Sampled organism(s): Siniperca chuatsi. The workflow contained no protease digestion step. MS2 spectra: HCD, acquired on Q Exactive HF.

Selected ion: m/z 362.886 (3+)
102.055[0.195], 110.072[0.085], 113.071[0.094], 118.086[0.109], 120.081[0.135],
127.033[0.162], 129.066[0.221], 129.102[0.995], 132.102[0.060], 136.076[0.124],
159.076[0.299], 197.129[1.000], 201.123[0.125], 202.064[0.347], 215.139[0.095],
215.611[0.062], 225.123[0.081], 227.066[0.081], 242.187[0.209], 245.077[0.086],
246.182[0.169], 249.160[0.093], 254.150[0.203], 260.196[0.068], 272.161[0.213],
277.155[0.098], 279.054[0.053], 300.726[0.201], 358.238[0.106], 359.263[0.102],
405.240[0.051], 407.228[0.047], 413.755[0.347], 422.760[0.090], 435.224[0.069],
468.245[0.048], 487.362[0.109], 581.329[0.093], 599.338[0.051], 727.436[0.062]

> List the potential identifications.
EIEDLKIKV (high)

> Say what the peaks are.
{"y1": 118.086, "y2": 246.182, "y3": 359.263, "y4": 487.362, "y5^2+": 300.726, "y6^2+": 358.238, "y7^2+": 422.760, "y7-H2O^2+": 413.755, "b2-H2O": 225.123, "a1": 102.055, "a2": 215.139}